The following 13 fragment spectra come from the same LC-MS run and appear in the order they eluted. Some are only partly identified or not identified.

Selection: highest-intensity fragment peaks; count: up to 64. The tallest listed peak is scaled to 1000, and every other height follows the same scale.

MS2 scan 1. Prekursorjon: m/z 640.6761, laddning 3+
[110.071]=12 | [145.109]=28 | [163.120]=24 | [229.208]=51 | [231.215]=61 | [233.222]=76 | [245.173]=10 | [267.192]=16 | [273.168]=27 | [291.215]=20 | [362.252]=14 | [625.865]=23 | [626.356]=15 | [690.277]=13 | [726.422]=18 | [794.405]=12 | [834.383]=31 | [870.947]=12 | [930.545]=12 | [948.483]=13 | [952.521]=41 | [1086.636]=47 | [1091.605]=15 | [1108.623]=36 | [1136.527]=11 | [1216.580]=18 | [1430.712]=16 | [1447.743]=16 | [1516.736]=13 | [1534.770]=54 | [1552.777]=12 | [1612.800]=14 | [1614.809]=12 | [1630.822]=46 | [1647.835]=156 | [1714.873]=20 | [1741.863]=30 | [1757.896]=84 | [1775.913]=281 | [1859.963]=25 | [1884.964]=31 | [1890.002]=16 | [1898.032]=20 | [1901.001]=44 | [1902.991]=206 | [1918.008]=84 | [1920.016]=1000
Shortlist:
1. (itraq4)-QLSHSDRPELTQAK(itraq4) and a sodium ion in place of a proton (+21.982 Da), position not fixed by the fragments	likely
Ions assigned:
m/z 291.215: y1+
m/z 362.252: y2+
m/z 930.545: y7+
m/z 1086.636: y8+
m/z 1447.743: y11+
m/z 1534.770: y12+
m/z 273.168: b1+
m/z 834.383: b6+
m/z 1216.580: b9+
m/z 1430.712: b11+
m/z 1630.822: y13-NH3+
m/z 245.173: a1+
m/z 1920.016: precursor+
m/z 110.071: immonium H
m/z 145.109: whole tag

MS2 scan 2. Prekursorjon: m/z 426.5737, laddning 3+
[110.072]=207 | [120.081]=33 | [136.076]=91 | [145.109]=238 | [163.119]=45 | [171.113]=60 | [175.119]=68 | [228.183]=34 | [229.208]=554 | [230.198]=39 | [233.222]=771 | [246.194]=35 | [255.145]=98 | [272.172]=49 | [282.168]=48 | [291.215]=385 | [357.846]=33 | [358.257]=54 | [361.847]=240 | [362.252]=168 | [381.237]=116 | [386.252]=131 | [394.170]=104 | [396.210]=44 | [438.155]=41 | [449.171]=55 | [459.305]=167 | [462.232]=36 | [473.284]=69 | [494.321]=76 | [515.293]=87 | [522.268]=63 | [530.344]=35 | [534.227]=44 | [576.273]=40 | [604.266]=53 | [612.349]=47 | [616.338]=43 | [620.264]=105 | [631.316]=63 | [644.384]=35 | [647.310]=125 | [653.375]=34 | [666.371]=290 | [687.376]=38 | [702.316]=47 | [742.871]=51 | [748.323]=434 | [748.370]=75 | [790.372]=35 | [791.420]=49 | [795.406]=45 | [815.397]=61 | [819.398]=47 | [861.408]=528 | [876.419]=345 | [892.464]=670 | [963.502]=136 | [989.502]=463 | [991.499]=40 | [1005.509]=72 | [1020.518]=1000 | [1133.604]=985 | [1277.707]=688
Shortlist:
1. (itraq4)-IGAPENAPAK(itraq4) plus a sodium ion in place of a proton (+21.982 Da), site not determined	probable
Ions assigned:
m/z 291.215: y1+
m/z 362.252: y2+
m/z 459.305: y3+
m/z 530.344: y4+
m/z 644.384: y5+
m/z 795.406: y6+
m/z 892.464: y7+
m/z 963.502: y8+
m/z 1020.518: y9+
m/z 386.252: b3+
m/z 748.370: b6+
m/z 819.398: b7+
m/z 230.198: a1+
m/z 358.257: a3+
m/z 791.420: a7+
m/z 1277.707: precursor+
m/z 145.109: whole tag

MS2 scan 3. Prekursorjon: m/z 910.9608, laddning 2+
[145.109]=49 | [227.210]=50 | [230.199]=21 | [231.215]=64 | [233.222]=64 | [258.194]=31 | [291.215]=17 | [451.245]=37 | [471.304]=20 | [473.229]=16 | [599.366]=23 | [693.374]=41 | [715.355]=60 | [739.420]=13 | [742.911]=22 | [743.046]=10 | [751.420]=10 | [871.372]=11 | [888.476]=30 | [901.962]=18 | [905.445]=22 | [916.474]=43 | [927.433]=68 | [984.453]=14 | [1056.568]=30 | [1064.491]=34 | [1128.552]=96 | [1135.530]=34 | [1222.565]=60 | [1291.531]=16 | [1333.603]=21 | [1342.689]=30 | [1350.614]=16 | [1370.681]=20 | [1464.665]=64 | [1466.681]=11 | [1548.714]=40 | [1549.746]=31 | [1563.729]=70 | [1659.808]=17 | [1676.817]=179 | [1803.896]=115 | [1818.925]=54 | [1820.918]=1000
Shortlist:
1. (itraq4)-IVNQSAHPDLEC(cam)K(itraq4) and a sodium ion in place of a proton (+21.982 Da), position not fixed by the fragments	probable
Ions assigned:
m/z 291.215: y1+
m/z 451.245: y2+
m/z 693.374: y4+
m/z 927.433: y6+
m/z 1064.491: y7+
m/z 1135.530: y8+
m/z 1222.565: y9+
m/z 1350.614: y10+
m/z 1464.665: y11+
m/z 1563.729: y12+
m/z 258.194: b1+
m/z 471.304: b3+
m/z 599.366: b4+
m/z 1128.552: b9+
m/z 1370.681: b11+
m/z 1333.603: y10-NH3+
m/z 739.420: b6-H2O+
m/z 230.199: a1+
m/z 1342.689: a11+
m/z 901.962: precursor-H2O++
m/z 1820.918: precursor+
m/z 145.109: whole tag

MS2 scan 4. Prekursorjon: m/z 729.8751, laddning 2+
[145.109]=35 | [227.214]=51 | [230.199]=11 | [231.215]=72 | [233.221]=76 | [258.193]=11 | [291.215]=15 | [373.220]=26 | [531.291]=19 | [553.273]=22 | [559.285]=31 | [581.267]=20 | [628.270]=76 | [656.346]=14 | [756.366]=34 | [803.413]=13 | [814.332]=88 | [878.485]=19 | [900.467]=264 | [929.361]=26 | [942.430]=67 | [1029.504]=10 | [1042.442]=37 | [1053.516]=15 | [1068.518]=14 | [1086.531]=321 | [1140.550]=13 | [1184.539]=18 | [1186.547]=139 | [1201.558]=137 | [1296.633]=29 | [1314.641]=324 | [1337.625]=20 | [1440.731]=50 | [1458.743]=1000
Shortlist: unidentified

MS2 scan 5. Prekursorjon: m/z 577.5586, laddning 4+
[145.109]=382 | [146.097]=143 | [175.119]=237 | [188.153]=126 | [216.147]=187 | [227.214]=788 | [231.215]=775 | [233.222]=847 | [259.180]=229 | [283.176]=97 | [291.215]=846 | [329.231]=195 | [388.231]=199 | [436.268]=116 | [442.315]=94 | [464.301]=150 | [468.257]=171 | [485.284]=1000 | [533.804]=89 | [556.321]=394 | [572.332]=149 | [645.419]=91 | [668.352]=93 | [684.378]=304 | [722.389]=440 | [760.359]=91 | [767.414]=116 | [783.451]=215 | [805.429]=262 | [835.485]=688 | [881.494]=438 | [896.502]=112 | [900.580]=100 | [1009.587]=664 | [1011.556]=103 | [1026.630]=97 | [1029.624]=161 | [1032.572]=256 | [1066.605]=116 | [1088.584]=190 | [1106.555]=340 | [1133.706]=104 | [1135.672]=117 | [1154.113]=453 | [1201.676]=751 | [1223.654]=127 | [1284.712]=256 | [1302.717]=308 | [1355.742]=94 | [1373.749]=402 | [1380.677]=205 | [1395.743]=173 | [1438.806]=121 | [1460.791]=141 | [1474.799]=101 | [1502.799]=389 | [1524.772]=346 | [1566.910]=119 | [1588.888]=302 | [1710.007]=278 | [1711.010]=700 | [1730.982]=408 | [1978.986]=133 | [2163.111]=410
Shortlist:
1. (itraq4)-ALIGK(itraq4)EEGDTAEVQAPGGVR and a sodium ion in place of a proton (+21.982 Da), position not fixed by the fragments	probable
Ions assigned:
m/z 175.119: y1+
m/z 388.231: y4+
m/z 485.284: y5+
m/z 556.321: y6+
m/z 684.378: y7+
m/z 783.451: y8+
m/z 1106.555: y11+
m/z 1978.986: y18+
m/z 216.147: b1+
m/z 329.231: b2+
m/z 442.315: b3+
m/z 900.580: b6+
m/z 1029.624: b7+
m/z 1201.676: b9+
m/z 1302.717: b10+
m/z 1373.749: b11+
m/z 1524.772: b12+
m/z 468.257: y5-NH3+
m/z 1284.712: b10-H2O+
m/z 1355.742: b11-H2O+
m/z 188.153: a1+
m/z 1154.113: precursor++
m/z 145.109: whole tag

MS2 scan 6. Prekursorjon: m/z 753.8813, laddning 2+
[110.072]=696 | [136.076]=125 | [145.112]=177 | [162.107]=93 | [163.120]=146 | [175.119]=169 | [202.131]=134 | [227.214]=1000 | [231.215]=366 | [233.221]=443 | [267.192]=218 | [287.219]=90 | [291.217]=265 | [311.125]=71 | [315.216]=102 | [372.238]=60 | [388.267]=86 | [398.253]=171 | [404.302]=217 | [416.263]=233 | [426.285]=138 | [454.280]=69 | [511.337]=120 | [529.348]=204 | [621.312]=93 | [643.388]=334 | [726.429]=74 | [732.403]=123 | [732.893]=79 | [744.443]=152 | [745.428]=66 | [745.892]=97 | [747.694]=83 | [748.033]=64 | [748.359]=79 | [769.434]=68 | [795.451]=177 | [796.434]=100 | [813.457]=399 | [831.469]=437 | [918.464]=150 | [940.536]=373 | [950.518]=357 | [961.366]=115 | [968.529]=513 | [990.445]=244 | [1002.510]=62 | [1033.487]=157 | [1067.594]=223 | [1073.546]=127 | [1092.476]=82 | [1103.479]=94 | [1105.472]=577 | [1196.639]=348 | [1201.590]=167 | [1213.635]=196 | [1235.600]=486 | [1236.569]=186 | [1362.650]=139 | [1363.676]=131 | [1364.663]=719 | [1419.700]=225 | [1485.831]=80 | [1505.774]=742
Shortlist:
1. (itraq4)-GITINTSHVEYE	confident
Mods: an iTRAQ 4-plex tag on the N-terminus; Chemical formula: C63[13C]3H103N16[15N]O23; Monoisotopic mass: 1505.7484 Da; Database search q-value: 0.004; Order not fixed by the main ion series: Y11-E12
Ions assigned:
m/z 311.125: y2+
m/z 202.131: b1+
m/z 315.216: b2+
m/z 416.263: b3+
m/z 529.348: b4+
m/z 643.388: b5+
m/z 744.443: b6+
m/z 831.469: b7+
m/z 968.529: b8+
m/z 1067.594: b9+
m/z 1196.639: b10+
m/z 398.253: b3-H2O+
m/z 511.337: b4-H2O+
m/z 726.429: b6-H2O+
m/z 813.457: b7-H2O+
m/z 950.518: b8-H2O+
m/z 287.219: a2+
m/z 388.267: a3+
m/z 940.536: a8+
m/z 110.072: immonium H
m/z 136.076: immonium Y

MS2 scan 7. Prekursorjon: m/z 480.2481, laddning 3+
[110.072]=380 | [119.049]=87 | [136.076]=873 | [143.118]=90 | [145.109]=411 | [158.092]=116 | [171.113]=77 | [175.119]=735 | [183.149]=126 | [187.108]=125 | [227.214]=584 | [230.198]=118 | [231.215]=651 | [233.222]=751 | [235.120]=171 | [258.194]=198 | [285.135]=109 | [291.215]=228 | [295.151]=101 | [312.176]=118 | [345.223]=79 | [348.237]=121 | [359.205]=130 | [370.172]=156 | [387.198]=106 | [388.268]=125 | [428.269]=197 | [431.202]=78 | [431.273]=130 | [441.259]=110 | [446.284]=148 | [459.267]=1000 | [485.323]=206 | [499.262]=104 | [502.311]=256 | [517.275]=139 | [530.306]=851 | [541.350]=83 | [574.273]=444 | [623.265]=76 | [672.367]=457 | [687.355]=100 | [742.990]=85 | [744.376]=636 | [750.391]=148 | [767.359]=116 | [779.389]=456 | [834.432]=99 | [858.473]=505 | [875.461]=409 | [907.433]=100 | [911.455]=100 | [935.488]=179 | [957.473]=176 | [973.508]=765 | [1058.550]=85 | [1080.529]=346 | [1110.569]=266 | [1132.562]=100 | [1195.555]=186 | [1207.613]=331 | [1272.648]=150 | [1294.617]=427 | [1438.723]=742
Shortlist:
1. (itraq4)-VDSALDATLPDR and a sodium ion in place of a proton (+21.982 Da), position not fixed by the fragments	possible
Ions assigned:
m/z 175.119: y1+
m/z 387.198: y3+
m/z 672.367: y6+
m/z 1080.529: y10+
m/z 1195.555: y11+
m/z 359.205: b2+
m/z 517.275: b4+
m/z 767.359: b6+
m/z 158.092: y1-NH3+
m/z 370.172: y3-NH3+
m/z 499.262: b4-H2O+
m/z 1438.723: precursor+
m/z 145.109: whole tag

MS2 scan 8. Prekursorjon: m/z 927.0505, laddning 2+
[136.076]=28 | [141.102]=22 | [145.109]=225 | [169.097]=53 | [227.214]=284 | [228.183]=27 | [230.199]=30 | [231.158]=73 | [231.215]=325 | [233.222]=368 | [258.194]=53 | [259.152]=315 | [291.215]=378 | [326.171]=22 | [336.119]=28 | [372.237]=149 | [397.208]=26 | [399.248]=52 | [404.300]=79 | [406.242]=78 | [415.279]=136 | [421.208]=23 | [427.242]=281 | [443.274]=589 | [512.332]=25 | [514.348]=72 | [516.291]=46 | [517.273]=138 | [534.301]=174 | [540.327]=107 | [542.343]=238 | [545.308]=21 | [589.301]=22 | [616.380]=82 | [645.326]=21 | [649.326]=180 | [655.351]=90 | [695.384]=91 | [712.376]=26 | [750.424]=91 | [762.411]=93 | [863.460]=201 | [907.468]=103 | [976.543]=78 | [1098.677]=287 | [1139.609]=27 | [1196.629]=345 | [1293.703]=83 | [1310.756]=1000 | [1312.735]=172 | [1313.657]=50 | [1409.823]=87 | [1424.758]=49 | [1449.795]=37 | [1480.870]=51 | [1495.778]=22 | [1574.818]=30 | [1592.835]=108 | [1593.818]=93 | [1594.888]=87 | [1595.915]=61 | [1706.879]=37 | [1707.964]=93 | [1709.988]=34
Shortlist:
1. (itraq4)-LNAVPDLVNRPDLK(itraq4) isolated at M+1	confident
Mods: an iTRAQ 4-plex tag on the N-terminus and an iTRAQ 4-plex tag on K14; Chemical formula: C77[13C]6H142N22[15N]2O23; Monoisotopic mass: 1851.0822 Da; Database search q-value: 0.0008; Order not fixed by the main ion series: P5-D6, L7-R10, P11-D12
Ions assigned:
m/z 291.215: y1+
m/z 404.300: y2+
m/z 616.380: y4+
m/z 1098.677: y8+
m/z 1310.756: y10+
m/z 1409.823: y11+
m/z 1480.870: y12+
m/z 258.194: b1+
m/z 372.237: b2+
m/z 443.274: b3+
m/z 542.343: b4+
m/z 230.199: a1+
m/z 415.279: a3+
m/z 514.348: a4+
m/z 326.171: int(PDL)
m/z 695.384: int(PDLVNR)
m/z 145.109: whole tag

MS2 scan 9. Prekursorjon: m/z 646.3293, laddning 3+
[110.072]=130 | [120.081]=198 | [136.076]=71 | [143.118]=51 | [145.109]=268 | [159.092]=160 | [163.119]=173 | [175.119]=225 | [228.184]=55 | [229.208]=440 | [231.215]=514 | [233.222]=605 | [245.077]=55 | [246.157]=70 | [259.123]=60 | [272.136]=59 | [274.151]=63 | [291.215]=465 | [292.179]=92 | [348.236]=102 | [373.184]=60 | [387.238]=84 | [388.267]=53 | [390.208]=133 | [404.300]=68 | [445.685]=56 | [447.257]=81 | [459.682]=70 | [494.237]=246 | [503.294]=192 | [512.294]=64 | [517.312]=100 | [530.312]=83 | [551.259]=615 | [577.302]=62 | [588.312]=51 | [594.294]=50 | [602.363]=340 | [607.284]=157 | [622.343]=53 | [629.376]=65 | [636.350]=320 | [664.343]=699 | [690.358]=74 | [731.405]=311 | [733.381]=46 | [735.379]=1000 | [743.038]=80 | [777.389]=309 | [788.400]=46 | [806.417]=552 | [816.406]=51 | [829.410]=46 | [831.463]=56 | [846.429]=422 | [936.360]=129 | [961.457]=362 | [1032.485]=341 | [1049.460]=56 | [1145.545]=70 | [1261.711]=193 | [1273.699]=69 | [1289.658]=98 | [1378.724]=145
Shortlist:
1. (itraq4)-FSDGIAAVADN(deam)EVITNR	confident
Mods: an iTRAQ 4-plex tag on the N-terminus and deamidation on N11; Chemical formula: C80[13C]3H133N22[15N]O30; Monoisotopic mass: 1935.9660 Da; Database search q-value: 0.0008; Order not fixed by the main ion series: S2-D3, V8-A9, T15-N16
Ions assigned:
m/z 175.119: y1+
m/z 390.208: y3+
m/z 503.294: y4+
m/z 602.363: y5+
m/z 731.405: y6+
m/z 846.429: y7+
m/z 961.457: y8+
m/z 292.179: b1+
m/z 494.237: b3+
m/z 551.259: b4+
m/z 664.343: b5+
m/z 735.379: b6+
m/z 806.417: b7+
m/z 272.136: y2-NH3+
m/z 373.184: y3-NH3+
m/z 829.410: y7-NH3+
m/z 788.400: b7-H2O+
m/z 636.350: a5+
m/z 245.077: int(N(deam)E)
m/z 120.081: immonium F
m/z 145.109: whole tag

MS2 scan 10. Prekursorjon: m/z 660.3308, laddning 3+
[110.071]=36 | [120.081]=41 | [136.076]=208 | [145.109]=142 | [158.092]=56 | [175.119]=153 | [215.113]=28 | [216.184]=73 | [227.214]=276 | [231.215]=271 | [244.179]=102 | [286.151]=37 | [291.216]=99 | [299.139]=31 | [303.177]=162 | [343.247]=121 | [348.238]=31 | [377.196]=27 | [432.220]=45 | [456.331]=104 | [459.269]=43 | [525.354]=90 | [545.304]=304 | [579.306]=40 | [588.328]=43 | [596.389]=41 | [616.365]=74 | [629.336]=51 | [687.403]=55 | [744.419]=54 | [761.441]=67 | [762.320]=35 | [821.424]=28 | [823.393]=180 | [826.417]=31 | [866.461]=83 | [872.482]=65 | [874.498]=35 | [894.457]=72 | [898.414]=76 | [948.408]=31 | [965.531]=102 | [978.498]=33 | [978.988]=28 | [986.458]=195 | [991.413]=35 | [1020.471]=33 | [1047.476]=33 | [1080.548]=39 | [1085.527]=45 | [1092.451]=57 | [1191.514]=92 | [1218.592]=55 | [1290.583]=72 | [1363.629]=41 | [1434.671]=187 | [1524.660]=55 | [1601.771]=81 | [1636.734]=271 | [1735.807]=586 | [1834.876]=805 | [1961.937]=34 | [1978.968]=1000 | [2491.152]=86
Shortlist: none found

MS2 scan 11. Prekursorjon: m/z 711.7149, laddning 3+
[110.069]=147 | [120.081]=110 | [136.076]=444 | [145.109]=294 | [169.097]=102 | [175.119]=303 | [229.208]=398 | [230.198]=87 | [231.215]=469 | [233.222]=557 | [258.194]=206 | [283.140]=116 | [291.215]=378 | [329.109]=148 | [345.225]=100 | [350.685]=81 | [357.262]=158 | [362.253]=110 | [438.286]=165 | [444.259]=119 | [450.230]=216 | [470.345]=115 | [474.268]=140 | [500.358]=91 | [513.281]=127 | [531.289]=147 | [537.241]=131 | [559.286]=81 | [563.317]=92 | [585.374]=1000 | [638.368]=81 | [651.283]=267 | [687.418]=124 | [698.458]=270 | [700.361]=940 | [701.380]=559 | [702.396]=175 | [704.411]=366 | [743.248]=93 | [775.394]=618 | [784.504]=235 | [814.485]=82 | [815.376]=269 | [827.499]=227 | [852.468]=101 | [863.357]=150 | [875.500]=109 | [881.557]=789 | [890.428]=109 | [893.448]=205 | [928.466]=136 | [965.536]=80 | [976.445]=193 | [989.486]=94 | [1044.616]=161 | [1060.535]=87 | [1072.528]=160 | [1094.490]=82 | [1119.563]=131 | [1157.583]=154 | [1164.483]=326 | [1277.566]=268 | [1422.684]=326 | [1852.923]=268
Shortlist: unknown

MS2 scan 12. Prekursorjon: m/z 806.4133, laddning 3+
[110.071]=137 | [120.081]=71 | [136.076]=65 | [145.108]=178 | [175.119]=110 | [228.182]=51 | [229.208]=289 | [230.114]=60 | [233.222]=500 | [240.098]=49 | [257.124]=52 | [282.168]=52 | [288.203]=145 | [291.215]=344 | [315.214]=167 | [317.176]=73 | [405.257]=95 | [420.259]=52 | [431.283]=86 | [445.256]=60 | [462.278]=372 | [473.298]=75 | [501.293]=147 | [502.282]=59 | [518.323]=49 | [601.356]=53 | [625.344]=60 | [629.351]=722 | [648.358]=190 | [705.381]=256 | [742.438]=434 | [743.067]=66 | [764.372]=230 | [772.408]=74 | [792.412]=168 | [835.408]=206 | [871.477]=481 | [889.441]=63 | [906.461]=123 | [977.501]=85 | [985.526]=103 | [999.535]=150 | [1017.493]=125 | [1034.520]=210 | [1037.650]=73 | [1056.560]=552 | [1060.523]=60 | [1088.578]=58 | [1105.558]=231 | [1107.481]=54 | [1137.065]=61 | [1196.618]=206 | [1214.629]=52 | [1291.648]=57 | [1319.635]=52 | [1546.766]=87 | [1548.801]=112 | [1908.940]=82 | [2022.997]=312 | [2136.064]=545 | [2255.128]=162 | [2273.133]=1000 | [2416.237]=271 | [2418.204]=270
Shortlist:
1. (itraq4)-HINTGSDSEVLLNVFAHELR, carrying a sodium ion in place of a proton (+21.982 Da) at an undetermined site	probable
Ions assigned:
m/z 175.119: y1+
m/z 288.203: y2+
m/z 625.344: y5+
m/z 772.408: y6+
m/z 871.477: y7+
m/z 985.526: y8+
m/z 1548.801: y13+
m/z 1908.940: y17+
m/z 2022.997: y18+
m/z 2136.064: y19+
m/z 282.168: b1+
m/z 1107.481: b9+
m/z 1319.635: b11+
m/z 1546.766: b13+
m/z 110.071: immonium H
m/z 120.081: immonium F
m/z 145.108: whole tag

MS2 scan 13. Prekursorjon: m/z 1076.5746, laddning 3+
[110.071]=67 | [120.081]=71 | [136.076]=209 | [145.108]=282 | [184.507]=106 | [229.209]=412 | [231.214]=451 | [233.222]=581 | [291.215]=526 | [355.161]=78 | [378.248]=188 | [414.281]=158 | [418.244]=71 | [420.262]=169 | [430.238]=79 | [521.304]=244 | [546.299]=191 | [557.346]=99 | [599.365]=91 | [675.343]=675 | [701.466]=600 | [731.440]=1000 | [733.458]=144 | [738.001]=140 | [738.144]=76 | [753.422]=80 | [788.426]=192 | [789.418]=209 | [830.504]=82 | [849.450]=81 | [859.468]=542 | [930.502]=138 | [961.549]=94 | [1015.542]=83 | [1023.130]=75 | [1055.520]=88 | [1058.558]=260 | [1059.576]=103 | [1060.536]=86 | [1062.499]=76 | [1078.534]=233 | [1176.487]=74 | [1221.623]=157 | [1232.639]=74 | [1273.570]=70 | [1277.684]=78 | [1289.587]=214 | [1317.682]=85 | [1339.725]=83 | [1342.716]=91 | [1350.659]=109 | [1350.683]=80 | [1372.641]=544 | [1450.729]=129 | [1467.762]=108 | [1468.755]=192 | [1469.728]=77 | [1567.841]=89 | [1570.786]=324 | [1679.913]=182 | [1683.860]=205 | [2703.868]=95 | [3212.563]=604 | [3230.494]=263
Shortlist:
1. (itraq4)-TATQELAAQYEVVLVEGAGGLMVPLTEK(itraq4) + a sodium ion in place of a proton (+21.982 Da) (site open)	probable
Ions assigned:
m/z 291.215: y1+
m/z 420.262: y2+
m/z 521.304: y3+
m/z 731.440: y5+
m/z 830.504: y6+
m/z 961.549: y7+
m/z 418.244: b3+
m/z 546.299: b4+
m/z 675.343: b5+
m/z 788.426: b6+
m/z 859.468: b7+
m/z 930.502: b8+
m/z 1058.558: b9+
m/z 1221.623: b10+
m/z 1372.641: b11+
m/z 1570.786: b13+
m/z 1683.860: b14+
m/z 136.076: immonium Y
m/z 145.108: whole tag

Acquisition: Sample species: Neisseria gonorrhoeae. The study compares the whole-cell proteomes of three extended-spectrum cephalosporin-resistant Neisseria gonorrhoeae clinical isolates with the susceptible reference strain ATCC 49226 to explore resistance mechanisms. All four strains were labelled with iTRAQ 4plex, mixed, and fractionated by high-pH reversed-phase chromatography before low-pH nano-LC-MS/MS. Proteins were proteolysed with trypsin. Measured on Q Exactive.